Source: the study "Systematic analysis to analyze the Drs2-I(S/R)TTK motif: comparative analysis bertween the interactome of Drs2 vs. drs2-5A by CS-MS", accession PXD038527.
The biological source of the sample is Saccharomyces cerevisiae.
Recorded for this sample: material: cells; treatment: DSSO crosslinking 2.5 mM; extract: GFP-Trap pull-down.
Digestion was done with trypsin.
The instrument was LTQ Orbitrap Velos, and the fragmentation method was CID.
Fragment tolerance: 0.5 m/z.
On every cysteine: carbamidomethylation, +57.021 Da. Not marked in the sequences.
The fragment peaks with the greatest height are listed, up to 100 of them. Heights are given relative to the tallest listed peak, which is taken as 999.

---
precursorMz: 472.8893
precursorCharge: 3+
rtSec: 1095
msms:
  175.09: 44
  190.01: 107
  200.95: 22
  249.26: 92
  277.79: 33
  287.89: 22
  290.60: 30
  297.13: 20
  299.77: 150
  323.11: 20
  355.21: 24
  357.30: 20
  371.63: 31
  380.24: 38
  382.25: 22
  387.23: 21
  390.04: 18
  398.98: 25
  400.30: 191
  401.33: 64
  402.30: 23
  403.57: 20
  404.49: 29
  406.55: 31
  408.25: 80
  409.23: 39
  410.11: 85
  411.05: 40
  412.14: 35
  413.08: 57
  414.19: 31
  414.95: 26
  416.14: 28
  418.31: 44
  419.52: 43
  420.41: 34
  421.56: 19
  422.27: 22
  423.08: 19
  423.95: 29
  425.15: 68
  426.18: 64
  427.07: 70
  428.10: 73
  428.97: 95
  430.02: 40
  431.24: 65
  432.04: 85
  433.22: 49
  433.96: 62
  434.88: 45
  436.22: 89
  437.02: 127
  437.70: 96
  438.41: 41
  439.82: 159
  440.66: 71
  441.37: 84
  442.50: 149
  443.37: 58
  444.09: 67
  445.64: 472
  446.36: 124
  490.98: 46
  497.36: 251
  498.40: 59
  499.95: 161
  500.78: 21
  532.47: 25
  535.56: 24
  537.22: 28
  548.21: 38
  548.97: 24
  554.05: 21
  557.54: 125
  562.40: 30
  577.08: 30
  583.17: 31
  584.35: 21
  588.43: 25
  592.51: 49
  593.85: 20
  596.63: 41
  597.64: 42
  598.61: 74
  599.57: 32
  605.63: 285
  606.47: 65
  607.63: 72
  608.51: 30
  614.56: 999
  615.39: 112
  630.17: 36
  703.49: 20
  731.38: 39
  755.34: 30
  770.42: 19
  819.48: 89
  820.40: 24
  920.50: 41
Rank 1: (ac)-M(ox)NDDRETPPKR (very high, 99%)
Formula: C56H93N19O22S
Precursor mass error: -0.2 ppm
Cleavages seen: 8 of 10
Peaks accounted for: y10++ (614.56); y4 (497.36); y3 (400.30); y8++ (499.95); y5++ (299.77); y7++ (442.50); y9++ (557.54); b1 (190.01); y4++ (249.26); b6 (819.48); b6++ or y10+++ (410.11); y3 isotope (401.33); y4 isotope (498.40); y1 (175.09); b7 (920.50); b6 isotope (820.40)